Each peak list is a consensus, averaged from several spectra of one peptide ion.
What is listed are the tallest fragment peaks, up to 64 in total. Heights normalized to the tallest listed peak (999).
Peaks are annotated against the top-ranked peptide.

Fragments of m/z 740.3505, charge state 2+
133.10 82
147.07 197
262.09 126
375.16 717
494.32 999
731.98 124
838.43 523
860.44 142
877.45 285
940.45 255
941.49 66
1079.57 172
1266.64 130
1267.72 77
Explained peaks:
| m/z | ion |
|---|---|
| 147.07 | y1 +K |
| 262.09 | y2 +D |
| 877.45 | y7 |
| 860.44 | y7-NH3 |
| 375.16 | y6 2+ or a4 |
Candidate: Q(pyro)SGFLSQMWIGDK (90%)
Mods: cyclisation to pyroglutamate on Q1 | Formula: C67H98N16O20S | Theoretical neutral mass: 1478.6864 Da | Matched intensity: 38% | Taxon: Escherichia coli

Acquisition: The origin of the sample is Escherichia coli. Frag. method: HCD. MS2 resolution: low (0.5 m/z tolerance).